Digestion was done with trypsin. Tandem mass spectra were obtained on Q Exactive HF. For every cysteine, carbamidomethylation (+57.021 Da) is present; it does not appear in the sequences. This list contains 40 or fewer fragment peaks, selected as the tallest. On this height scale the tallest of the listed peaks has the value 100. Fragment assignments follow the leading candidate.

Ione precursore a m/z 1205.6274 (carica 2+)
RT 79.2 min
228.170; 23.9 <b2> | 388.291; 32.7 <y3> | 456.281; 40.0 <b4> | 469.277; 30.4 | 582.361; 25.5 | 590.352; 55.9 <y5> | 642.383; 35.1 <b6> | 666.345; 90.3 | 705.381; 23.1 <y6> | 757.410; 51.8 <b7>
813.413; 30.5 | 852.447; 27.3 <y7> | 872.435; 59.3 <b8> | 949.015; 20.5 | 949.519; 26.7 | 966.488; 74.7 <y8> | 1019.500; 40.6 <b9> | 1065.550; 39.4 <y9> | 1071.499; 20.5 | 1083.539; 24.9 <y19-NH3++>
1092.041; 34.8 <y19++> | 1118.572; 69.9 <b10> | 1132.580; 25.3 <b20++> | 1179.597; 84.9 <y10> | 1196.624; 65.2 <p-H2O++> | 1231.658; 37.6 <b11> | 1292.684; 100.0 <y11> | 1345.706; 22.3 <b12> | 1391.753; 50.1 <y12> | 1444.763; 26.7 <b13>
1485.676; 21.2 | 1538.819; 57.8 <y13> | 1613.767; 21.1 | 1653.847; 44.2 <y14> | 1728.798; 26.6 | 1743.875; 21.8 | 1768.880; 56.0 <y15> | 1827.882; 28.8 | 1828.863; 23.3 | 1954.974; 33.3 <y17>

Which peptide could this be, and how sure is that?
1. VKLDSVDDFVLNVNFDSDKLK, 99%

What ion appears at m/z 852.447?
The identity of the m/z 852.447 peak is y7: the last 7 residues (FDSDKLK), charge 1+.